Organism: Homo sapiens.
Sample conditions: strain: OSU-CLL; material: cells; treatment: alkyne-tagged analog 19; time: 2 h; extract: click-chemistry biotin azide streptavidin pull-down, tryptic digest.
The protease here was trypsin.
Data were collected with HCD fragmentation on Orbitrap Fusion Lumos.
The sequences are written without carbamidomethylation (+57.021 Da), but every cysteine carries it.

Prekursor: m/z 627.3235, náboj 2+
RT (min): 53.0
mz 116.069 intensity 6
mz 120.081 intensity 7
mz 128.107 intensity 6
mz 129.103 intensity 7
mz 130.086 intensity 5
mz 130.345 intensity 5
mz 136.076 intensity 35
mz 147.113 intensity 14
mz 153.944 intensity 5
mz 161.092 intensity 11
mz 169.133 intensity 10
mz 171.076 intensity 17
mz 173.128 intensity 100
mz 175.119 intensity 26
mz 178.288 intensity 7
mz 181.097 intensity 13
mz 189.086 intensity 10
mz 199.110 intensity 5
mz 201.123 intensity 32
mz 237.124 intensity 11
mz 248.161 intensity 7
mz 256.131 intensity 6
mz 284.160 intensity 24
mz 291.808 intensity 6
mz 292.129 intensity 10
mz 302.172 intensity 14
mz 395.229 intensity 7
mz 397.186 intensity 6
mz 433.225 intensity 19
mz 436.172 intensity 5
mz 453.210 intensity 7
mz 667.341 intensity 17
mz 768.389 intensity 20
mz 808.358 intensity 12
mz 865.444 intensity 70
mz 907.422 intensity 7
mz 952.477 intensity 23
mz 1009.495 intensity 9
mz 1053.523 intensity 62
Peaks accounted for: 175.12 (y1 +R), 453.21 (y3 +YD), 667.34 (y5 +TL), 768.39 (y6 +T), 865.44 (y7 +P), 433.23 (y7^2), 952.48 (y8 +S), 1053.52 (y9 +T), 201.12 (b2 +SI), 302.17 (b3 +T), 284.16 (b3-H2O), 173.13 (a2), 161.09 (int(TS-CO)), 171.08 (int(TS-H2O)), 181.10 (int(PT-H2O)), 189.09 (int(TS)), 199.11 (int(PT)), 136.08 (immonium Y)
Ranking: {"SITSPTTLYDR": "very strong"}
PTMs: none
Monoisotopic mass: 1252.6299 Da
Matched intensity: 76%
Backbone bonds with an ion: 7 of 10
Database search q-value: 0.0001
From protein: Retinoblastoma-like protein 2 (RBL2, Q08999)
Protein positions: 659-669
Species: Homo sapiens
Measured neutral mass: 1252.632 Da
Residues the ladder does not order: S1-I2, T7-L8, Y9-D10